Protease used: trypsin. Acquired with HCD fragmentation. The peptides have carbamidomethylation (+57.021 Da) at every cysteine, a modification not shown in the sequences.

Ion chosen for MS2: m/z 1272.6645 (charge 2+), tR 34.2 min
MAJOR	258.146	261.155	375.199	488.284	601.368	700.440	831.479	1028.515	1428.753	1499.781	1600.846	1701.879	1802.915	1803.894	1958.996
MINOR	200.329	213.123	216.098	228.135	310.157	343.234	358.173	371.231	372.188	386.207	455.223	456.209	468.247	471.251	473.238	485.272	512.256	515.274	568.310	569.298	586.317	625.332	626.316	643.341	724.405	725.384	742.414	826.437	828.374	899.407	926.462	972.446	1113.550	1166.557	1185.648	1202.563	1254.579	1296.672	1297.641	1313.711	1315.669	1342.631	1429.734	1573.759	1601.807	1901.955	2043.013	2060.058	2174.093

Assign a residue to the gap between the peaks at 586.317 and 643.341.
Subtraction gives 57.024, which matches the residue mass of glycine (G) (57.021).

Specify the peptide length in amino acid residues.
A total of 22 residues.

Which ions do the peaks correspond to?
261.16 y2 +NK | 375.20 y3 +N | 488.28 y4 +I | 601.37 y5 +I | 700.44 y6 +V | 831.48 y7 +M | 1185.65 y8 +K(bio) | 1313.71 y9 +Q | 1428.75 y10 +D | 1499.78 y11 +A | 1600.85 y12 +T | 1701.88 y13 +T | 1802.92 y14 +T | 1901.96 y15 +V | 1959.00 y16 +G | 2060.06 y17 +T | 2174.09 y18 +N | 258.15 b3 +SAV | 371.23 b4 +I | 485.27 b5 +N | 586.32 b6 +T | 643.34 b7 +G | 742.41 b8 +V | 358.17 y3-NH3 | 471.25 y4-NH3 | 1296.67 y9-NH3 | 2043.01 y17-NH3 | 468.25 b5-NH3 | 568.31 b6-H2O | 569.30 b6-NH3 | 625.33 b7-H2O | 626.32 b7-NH3 | 724.41 b8-H2O | 725.38 b8-NH3 | 826.44 b9-NH3 | 1028.52 b11-NH3 | 1342.63 b14-NH3 | 343.23 a4 | 216.10 internal NT | 228.14 internal IN | 372.19 internal NTGV | 386.21 internal INTG

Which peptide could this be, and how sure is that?
SAVINTGVTTTADQK(bio)MVIINNK (fairly high)

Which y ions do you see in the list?
y2, y3, y4, y5, y6, y7, y8, y9, y10, y11, y12, y13, y14, y15, y16, y17 and y18.

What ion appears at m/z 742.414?
m/z 742.414, ion b8, the first 8 residues (SAVINTGV), charge 1+.

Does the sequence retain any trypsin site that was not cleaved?
No missed cleavages.

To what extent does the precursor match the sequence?
Theoretical m/z = 1272.6616, thus error = +2.2 ppm.